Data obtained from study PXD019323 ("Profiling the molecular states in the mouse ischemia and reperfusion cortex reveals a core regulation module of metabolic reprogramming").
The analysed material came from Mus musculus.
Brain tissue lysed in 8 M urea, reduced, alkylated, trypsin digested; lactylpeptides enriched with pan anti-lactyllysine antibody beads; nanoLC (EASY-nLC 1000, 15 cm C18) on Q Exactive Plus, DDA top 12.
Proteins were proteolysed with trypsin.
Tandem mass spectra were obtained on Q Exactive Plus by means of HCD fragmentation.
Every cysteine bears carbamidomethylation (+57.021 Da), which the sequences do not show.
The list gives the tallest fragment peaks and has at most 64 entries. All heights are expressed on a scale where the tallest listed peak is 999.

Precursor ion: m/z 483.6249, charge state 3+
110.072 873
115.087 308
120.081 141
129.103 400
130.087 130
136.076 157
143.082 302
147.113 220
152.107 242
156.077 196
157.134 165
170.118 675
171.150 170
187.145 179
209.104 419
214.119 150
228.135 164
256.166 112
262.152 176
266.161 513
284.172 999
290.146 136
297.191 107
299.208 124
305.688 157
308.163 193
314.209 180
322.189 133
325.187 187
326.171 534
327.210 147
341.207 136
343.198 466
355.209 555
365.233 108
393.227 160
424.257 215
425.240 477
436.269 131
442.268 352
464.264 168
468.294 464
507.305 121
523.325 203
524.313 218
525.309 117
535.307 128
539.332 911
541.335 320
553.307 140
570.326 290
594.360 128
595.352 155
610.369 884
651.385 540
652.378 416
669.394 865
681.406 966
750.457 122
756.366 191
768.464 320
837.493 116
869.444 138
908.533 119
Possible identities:
1) QK[+86.0368]VVAGVAAALAHK	90%
Mods: hydroxyisobutyrylation on K2; Molecular formula: C65H113N19O18; Monoisotopic mass: 1447.8511 Da; Precursor mass error: +1.2 ppm; Matched intensity: 75%; Cleavages seen: 12 of 13; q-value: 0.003; Residues the ladder does not order: Q1-K2
Interpreted peaks:
110.072 873 immonium H
115.087 308 int AA-CO
120.081 141 none
129.103 400 y1-H2O
130.087 130 y1-NH3
136.076 157 none
143.082 302 int AA
147.113 220 y1
152.107 242 none
156.077 196 none
157.134 165 none
170.118 675 none
171.150 170 none
187.145 179 none
209.104 419 int AH
214.119 150 int AAA
228.135 164 int VAG
256.166 112 int AAL
262.152 176 none
266.161 513 y2-H2O
284.172 999 y2
290.146 136 none
297.191 107 none
299.208 124 none
305.688 157 y6 2+
308.163 193 none
314.209 180 int K[+86.0368]V
322.189 133 int LAH
325.187 187 b2-H2O
326.171 534 b2-NH3
327.210 147 none
341.207 136 y7 2+
343.198 466 b2
355.209 555 y3
365.233 108 none
393.227 160 int ALAH
424.257 215 b3-H2O
425.240 477 b3-NH3
436.269 131 none
442.268 352 b3
464.264 168 none
468.294 464 y4
507.305 121 none
523.325 203 b4-H2O
524.313 218 b4-NH3
525.309 117 none
535.307 128 none
539.332 911 y5
541.335 320 b4
553.307 140 none
570.326 290 none
594.360 128 b5-H2O
595.352 155 b5-NH3
610.369 884 y6
651.385 540 b6-H2O
652.378 416 none
669.394 865 b6
681.406 966 y7
750.457 122 b7-H2O
756.366 191 none
768.464 320 b7
837.493 116 y9
869.444 138 none
908.533 119 y10